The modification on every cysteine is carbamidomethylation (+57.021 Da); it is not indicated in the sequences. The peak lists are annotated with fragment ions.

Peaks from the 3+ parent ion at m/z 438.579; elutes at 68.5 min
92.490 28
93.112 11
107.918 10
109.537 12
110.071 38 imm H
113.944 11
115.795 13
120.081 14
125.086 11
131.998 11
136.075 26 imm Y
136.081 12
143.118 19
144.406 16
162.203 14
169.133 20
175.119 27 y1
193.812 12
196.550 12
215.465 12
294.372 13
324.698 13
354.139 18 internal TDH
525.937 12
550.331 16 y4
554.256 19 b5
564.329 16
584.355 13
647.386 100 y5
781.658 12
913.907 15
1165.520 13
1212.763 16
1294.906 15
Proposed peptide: LSTDHIPVLYR (confidence 90%)
Mods: none; Formula: C60H96N16O17; Bond coverage: 4 of 10; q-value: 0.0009; Protein match: glutamine--fructose-6-phosphate transaminase (isomerizing) (GFPT1, A0A671UHW3); Position in protein: 205-215

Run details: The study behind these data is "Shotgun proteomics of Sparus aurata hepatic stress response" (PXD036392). Origin (species): Sparus aurata. Proteolysis was carried out with trypsin. Measured on Q Exactive.